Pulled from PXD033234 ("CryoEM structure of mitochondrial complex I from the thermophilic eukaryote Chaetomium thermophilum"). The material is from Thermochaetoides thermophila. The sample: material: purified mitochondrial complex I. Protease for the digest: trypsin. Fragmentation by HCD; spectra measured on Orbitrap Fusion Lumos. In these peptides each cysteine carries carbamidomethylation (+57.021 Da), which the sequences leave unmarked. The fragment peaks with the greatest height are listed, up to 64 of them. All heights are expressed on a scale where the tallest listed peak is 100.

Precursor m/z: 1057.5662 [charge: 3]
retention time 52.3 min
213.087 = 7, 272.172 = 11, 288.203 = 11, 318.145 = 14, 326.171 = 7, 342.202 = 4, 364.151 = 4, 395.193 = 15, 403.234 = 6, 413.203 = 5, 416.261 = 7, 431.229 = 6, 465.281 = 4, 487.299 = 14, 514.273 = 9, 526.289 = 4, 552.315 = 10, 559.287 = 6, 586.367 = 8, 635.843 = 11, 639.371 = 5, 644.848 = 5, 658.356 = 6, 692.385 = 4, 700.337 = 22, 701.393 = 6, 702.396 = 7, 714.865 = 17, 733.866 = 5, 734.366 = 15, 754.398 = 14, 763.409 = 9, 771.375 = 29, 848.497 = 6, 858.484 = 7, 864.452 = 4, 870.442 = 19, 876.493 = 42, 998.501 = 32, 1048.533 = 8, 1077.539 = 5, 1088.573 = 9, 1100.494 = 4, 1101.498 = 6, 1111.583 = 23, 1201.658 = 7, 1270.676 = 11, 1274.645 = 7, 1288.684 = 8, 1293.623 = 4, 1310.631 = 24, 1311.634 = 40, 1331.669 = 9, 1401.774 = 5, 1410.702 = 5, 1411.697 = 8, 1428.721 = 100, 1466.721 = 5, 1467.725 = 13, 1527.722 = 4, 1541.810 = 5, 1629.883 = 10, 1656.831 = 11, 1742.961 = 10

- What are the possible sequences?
  LTIHSPNIPDLSLIDLPGYIQVAGENQPR
Match probability: 99%

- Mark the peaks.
  213.087 -> internal-PD, 272.172 -> y2, 318.145 -> internal-PGY, 326.171 -> internal-IPD, 342.202 -> internal-LID, 413.203 -> internal-PDLS, 431.229 -> internal-LPGY, 465.281 -> b4, 514.273 -> y4, 526.289 -> internal-PDLSL, 552.315 -> b5, 559.287 -> internal-PGYIQ, 635.843 -> b12-H2O²⁺, 639.371 -> internal-PDLSLI, 644.848 -> b12²⁺, 658.356 -> internal-PGYIQV, 692.385 -> b13-H2O²⁺, 700.337 -> y6, 701.393 -> b13²⁺, 714.865 -> y13²⁺, 763.409 -> b7, 771.375 -> y7, 848.497 -> a8, 858.484 -> b8-H2O, 870.442 -> y8, 876.493 -> b8, 998.501 -> y9, 1088.573 -> b10, 1111.583 -> y10, 1201.658 -> b11, 1270.676 -> b12-H2O, 1274.645 -> y11, 1288.684 -> b12, 1331.669 -> y12, 1401.774 -> b13, 1410.702 -> y13-H2O, 1411.697 -> y13-NH3, 1428.721 -> y13, 1541.810 -> y14, 1629.883 -> b15, 1656.831 -> y15, 1742.961 -> b16

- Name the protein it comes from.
  Dynamin-like GTPase MGM1, mitochondrial (MGM1, G0SGC7, Chaetomium thermophilum), residues 345 to 373.

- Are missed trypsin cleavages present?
  No missed sites.

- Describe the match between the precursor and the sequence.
  Error -0.1 ppm vs. calculated m/z 1057.5663.

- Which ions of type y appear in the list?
  y2, y4, y6, y7, y8, y9, y10, y11, y12, y13, y14 and y15.